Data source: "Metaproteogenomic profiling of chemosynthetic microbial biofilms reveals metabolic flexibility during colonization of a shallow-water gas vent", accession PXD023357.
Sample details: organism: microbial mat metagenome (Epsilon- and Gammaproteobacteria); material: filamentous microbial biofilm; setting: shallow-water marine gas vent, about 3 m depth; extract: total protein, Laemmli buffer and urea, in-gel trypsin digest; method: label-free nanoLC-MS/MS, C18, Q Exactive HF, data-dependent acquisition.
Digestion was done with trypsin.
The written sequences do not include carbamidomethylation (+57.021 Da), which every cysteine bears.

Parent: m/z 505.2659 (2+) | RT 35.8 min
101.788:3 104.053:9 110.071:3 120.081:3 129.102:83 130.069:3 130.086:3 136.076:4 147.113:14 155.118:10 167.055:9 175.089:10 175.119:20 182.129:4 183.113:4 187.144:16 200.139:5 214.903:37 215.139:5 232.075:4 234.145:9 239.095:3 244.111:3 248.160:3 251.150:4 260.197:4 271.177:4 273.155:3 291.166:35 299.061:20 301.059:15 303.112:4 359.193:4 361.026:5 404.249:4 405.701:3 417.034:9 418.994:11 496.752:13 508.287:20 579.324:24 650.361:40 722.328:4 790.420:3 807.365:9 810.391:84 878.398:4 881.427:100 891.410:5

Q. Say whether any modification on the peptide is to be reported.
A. None to report.

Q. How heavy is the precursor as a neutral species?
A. 1008.517 Da [(m/z − 1.00728) × 2].

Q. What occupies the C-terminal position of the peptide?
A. R = arginine.

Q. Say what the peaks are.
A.
175.12: y1 +R
508.29: y4 +GYI
579.32: y5 +A
650.36: y6 +A
810.39: y7 +C
405.70: y7^2
881.43: y8 +A
200.14: b2 +KA
722.33: b7
271.18: y2-NH3
182.13: b2-H2O
183.11: b2-NH3
496.75: p-NH3^2
232.08: int. AC
303.11: int. ACA
136.08: immonium Y

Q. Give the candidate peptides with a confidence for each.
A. KACAAGYIR (99%)

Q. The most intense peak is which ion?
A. m/z 881.427 is due to y8, that is, the last 8 residues (ACAAGYIR), charge 1+.

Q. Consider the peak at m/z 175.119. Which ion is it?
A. m/z 175.119 is labelled y1, which refers to the last residue (R), charge 1+.